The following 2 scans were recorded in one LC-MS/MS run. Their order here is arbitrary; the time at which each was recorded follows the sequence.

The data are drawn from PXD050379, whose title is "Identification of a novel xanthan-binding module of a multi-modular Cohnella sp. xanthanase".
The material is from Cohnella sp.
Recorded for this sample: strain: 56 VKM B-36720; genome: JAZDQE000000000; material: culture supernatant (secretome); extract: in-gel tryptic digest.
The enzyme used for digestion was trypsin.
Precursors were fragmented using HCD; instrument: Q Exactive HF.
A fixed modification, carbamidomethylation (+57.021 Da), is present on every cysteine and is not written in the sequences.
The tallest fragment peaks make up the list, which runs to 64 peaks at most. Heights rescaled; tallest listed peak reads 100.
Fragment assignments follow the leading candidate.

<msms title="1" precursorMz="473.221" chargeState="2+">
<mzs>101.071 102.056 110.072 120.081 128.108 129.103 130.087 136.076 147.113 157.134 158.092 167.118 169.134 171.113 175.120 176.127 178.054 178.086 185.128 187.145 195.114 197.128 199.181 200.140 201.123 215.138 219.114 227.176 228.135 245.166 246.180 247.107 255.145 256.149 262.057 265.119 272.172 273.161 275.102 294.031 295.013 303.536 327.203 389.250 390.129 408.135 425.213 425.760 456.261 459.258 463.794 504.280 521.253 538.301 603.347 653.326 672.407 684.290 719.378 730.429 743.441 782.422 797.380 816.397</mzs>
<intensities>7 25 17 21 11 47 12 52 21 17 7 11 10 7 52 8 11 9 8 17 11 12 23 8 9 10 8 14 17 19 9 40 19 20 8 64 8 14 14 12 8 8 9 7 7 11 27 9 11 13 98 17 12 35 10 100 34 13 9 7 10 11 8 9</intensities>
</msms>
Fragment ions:
y1: 175.120
y3: 425.213
y4: 538.301
y5: 653.326
y6: 816.397
b5: 684.290
y1-NH3: 158.092
b2-H2O: 275.102
b3-H2O: 390.129
a1: 102.056
a2: 265.119
immonium Y: 136.076
Proposed sequence: (+42.01)-SYDIYSR
Estimated confidence: fairly confident
Other candidates: n/a
RT (min): 40.2

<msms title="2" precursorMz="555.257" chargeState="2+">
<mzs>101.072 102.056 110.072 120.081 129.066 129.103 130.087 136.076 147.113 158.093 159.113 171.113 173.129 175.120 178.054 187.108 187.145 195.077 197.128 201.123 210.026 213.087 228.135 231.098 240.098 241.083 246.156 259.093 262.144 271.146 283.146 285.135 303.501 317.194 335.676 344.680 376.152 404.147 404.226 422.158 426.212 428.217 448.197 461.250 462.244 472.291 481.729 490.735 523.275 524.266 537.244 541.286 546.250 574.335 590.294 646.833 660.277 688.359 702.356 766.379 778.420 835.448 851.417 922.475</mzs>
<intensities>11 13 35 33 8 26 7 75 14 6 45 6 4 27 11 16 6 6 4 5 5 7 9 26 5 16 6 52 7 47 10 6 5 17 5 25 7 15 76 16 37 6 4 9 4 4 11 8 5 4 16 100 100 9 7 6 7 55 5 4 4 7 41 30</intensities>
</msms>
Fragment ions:
y1: 175.120
y2: 246.156
y3: 317.194
y4: 404.226
y5: 541.286
y5^2: 271.146
y6: 688.359
y6^2: 344.680
y7: 851.417
y7^2: 426.212
y8^2: 490.735
b2: 259.093
b3: 422.158
y1-NH3: 158.093
y5-H2O: 523.275
y5-H2O^2: 262.144
y6-H2O^2: 335.676
y8-H2O^2: 481.729
b2-H2O: 241.083
b3-H2O: 404.147
a1: 102.056
a2: 231.098
parent-H2O^2: 546.250
FH internal: 285.135
YFH internal: 448.197
immonium H: 110.072
immonium F: 120.081
immonium Y: 136.076
Proposed sequence: EEYFHSAAR
Estimated confidence: confident
Other candidates: n/a
RT (min): 39.9